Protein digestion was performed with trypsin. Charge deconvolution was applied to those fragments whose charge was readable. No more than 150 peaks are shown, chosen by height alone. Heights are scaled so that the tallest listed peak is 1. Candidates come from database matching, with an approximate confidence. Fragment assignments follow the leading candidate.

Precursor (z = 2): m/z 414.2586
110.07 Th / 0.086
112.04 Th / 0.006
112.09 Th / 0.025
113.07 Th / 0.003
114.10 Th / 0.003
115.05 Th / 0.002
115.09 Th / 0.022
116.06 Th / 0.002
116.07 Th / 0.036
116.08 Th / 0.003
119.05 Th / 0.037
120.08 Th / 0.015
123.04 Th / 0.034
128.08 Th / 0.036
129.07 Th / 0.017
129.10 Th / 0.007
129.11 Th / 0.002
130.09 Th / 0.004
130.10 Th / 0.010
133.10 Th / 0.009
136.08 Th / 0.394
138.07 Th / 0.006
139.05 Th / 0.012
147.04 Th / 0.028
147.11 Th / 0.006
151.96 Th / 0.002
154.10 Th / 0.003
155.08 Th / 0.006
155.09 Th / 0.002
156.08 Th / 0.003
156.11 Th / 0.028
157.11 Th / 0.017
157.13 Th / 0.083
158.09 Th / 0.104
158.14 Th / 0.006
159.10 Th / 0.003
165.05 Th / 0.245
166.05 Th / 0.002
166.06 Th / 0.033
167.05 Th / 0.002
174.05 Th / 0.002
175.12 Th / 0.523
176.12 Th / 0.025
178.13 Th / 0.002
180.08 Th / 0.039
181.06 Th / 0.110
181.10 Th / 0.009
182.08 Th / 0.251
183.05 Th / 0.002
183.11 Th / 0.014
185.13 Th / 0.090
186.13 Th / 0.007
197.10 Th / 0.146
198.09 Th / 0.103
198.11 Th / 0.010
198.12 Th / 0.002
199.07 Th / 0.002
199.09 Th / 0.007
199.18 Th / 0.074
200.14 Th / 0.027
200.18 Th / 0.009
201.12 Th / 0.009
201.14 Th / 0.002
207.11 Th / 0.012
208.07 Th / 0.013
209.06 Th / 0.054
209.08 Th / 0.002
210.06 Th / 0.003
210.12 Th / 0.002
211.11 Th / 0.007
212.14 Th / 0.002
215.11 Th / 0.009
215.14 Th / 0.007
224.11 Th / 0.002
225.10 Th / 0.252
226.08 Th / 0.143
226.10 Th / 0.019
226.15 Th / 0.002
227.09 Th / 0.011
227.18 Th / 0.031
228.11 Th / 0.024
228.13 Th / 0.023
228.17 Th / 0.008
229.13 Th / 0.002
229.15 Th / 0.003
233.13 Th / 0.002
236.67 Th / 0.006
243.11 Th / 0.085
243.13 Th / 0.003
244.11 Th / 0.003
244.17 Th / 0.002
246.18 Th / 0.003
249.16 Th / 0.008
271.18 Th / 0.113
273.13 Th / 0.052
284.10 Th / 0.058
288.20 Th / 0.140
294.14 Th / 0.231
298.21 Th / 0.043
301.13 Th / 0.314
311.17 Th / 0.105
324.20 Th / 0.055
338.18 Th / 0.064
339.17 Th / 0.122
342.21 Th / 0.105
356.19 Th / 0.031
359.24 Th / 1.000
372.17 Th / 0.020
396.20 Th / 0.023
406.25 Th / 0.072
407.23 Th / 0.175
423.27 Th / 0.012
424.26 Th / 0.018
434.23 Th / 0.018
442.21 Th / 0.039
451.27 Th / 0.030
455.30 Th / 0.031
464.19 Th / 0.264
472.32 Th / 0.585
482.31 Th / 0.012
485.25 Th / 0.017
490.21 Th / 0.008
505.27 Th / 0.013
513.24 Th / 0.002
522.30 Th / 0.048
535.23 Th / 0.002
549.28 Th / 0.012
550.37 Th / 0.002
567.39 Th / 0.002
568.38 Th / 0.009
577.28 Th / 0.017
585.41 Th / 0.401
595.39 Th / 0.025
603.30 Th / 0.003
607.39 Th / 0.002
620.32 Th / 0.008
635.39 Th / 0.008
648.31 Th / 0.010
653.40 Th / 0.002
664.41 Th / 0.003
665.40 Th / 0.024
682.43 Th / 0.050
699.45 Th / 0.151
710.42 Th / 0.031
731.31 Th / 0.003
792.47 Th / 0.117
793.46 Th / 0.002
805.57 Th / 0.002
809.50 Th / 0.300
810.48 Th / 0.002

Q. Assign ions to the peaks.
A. 112.09 R-NH3 immonium, 129.11 R immonium, 157.11 y1-H2O, 157.13 IA-CO internal, 158.09 y1-NH3, 158.14 IA-CO internal isotope, 159.10 y1-NH3 isotope, 175.12 y1, 176.12 y1 isotope, 185.13 IA internal, 186.13 IA internal isotope, 199.18 LI-CO internal, 200.14 NL-CO internal, 200.18 LI-CO internal isotope, 201.14 NL-CO internal isotope, 215.11 a2, 225.10 b2-H2O, 226.08 b2-NH3, 226.10 b2-H2O isotope, 227.09 b2-NH3 isotope, 227.18 LI internal, 228.13 NL internal, 236.67 y4++, 243.11 b2, 244.11 b2 isotope, 271.18 y2-NH3, 288.20 y2, 298.21 LIA internal, 338.18 b3-H2O, 339.17 b3-NH3, 342.21 y3-NH3, 356.19 b3, 359.24 y3, 451.27 b4-H2O, 455.30 y4-NH3, 472.32 y4, 522.30 b5-H2O, 568.38 y5-NH3, 585.41 y5, 635.39 b6-H2O, 653.40 b6, 682.43 y6-NH3, 699.45 y6

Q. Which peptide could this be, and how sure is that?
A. QNLIALR [0.85]; else QNIIALR [0.05]; else QNILALR [0.05]

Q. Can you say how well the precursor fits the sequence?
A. We calculate m/z 414.2585, so the error is +0.2 ppm.

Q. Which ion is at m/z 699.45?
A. m/z 699.45 is due to y6, that is, the last 6 residues (NLIALR), charge 1+.